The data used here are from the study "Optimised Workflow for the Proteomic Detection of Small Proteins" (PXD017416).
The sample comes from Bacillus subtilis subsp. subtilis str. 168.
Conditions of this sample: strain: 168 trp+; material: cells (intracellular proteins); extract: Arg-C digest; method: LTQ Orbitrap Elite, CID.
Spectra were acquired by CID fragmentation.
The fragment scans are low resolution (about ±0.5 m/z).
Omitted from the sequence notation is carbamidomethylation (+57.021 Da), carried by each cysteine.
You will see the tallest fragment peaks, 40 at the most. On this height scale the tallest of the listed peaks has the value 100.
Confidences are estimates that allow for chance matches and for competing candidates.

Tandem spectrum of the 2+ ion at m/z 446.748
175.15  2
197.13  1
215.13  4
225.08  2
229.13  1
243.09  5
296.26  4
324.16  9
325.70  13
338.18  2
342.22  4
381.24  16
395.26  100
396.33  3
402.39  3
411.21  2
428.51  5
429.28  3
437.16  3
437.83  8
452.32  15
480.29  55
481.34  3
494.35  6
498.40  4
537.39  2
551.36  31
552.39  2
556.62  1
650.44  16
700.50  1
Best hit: ELVGVGYR
Estimated probability: 0.99
Mods: none
Chemical formula: C40H65N11O12
Calculated mass: 891.4814 Da
Cleavages seen: 6 of 7
Protein match: Large ribosomal subunit protein uL6 (rplF, P46898)
Residues: 89-96
Neutral mass: 891.481 Da
Peptide ends: one end was not made by the enzyme
Matched peaks:
  395.26 y(3)
  480.29 b(5)-H2O
  551.36 y(5)
  650.44 y(6)
  381.24 b(4)-H2O
  325.70 y(6)(2+)
  324.16 b(3)-H2O
  437.83 prec-H2O(2+)
  494.35 y(4)
  243.09 b(2)
  498.40 b(5)
  215.13 a(2)
  342.22 b(3)
  396.33 y(3) M+1
  338.18 y(2)
  225.08 b(2)-H2O
  537.39 b(6)-H2O
  175.15 y(1)
  552.39 y(5) M+1
  700.50 b(7)-H2O